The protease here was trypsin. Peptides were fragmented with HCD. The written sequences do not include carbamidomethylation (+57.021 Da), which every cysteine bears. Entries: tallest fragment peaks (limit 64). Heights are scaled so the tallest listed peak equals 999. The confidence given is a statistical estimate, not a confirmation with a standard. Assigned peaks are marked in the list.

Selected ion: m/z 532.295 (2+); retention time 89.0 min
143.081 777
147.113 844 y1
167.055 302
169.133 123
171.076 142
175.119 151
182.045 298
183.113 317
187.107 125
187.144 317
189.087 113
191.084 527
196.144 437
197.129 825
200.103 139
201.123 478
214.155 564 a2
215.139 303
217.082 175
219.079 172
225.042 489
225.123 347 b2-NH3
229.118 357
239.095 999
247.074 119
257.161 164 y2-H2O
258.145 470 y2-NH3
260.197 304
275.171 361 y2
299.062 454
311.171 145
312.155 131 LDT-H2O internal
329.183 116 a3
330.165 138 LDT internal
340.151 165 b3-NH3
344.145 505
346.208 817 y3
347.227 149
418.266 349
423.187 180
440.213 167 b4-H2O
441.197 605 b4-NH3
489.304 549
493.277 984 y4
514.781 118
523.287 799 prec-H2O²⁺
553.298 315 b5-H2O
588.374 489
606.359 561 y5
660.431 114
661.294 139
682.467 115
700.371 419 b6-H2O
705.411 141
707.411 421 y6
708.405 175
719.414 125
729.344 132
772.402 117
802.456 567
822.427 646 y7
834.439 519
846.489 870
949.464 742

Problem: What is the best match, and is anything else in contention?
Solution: QLDTLFAQK (prob. 0.99)

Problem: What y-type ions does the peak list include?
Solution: y1, y2, y3, y4, y5, y6 and y7.

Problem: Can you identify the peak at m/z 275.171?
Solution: That's y2 at m/z 275.171, in other words the last 2 residues (QK), charge 1+.

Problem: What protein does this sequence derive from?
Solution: histidine kinase (B9G79_03745, A0A1Z3N5I0, Bdellovibrio bacteriovorus), residues 412 to 420.

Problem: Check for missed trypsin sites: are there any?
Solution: None.